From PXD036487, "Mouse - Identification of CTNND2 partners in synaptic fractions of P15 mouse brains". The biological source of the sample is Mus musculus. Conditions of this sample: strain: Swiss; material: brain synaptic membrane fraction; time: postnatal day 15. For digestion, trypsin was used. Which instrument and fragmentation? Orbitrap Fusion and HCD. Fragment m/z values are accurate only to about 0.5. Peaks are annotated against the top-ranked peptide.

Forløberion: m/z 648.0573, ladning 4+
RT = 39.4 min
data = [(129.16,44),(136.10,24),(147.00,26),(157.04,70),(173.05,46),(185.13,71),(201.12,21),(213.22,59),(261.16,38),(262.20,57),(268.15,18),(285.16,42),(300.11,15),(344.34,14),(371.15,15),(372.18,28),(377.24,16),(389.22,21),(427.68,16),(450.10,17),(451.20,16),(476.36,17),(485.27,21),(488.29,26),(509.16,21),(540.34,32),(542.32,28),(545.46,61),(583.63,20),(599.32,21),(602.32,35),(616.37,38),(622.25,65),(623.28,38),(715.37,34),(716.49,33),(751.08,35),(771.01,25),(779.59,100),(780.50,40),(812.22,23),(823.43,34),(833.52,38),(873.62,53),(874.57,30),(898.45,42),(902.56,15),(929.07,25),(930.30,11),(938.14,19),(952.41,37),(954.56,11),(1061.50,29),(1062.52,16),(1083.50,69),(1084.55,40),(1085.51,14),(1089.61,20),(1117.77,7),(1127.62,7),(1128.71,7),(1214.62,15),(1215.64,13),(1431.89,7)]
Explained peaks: y1-H2O 129.16 | Imm-Y 136.10 | y1 147.00 | y2-H2O 285.16 | y3 450.10 | b4 485.27 | b10++ 545.46 | b5-NH3 599.32 | b5 616.37 | b6 715.37 | y12++ 751.08 | y13++ 779.59 | y15++ 873.62 | y16-H2O++ 929.07 | y16++ 938.14 | b19-H2O++ or a10 1061.50 | b10 1089.61 | y19++ 1117.77 | y8 1127.62 | y8 13C 1128.71 | y9 1214.62 | y9 13C 1215.64
Proposed peptides:
- LNKEMVEGMGGTQSEQYQEFRK | almost certain, 99%
Modifications: none; Theoretical neutral mass: 2588.1999 Da; Precursor error: +0.1 ppm; Share of listed intensity explained: 34%; Backbone bonds with an ion: 11 of 21; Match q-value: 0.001; Protein: Phosphatidylinositol 3-kinase catalytic subunit type 3 (Pik3c3, Q6PF93); Location: 779-800; Species: Mus musculus; Precursor neutral mass: 2588.200 Da; Stretches of unproven order: L1-K3, G8-M9, G11-Q13, E15-E19, F20-R21